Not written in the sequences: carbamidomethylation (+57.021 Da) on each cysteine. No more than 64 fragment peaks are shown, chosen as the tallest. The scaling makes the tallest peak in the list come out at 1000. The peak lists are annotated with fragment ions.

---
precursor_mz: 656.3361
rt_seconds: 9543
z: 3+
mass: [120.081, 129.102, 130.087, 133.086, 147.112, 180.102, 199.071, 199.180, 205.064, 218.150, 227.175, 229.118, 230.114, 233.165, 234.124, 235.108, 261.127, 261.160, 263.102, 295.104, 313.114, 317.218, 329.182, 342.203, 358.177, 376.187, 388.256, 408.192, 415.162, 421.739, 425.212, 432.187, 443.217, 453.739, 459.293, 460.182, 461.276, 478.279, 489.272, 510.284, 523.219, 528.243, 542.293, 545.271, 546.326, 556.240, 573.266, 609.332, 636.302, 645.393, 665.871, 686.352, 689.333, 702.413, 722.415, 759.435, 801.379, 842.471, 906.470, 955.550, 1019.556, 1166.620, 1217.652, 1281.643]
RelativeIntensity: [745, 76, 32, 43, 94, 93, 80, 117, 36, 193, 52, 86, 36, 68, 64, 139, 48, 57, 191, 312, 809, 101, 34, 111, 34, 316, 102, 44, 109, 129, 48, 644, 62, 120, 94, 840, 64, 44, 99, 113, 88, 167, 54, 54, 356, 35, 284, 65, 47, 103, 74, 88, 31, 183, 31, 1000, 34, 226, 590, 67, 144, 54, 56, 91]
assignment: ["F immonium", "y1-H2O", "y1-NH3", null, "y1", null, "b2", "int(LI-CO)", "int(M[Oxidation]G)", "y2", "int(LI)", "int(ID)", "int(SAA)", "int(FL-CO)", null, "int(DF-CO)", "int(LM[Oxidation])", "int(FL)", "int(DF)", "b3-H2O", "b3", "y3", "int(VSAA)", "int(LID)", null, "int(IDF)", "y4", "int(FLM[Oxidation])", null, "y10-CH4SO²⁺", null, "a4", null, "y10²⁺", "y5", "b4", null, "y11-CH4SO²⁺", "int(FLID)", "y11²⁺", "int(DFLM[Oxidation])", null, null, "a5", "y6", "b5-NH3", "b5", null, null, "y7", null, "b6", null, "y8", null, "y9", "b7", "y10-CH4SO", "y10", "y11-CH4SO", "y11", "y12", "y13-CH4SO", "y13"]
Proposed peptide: [Glu->pyro-Glu]-ESNFLIDFLM[Oxidation]GGVSAAVAK (75%)
Observed mass: 1965.986 Da

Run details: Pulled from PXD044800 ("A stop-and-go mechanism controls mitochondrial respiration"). The analysed material came from Saccharomyces cerevisiae. The sample: material: mitochondria. The peptides come from proteins digested with trypsin. Measured on Orbitrap Exploris 480.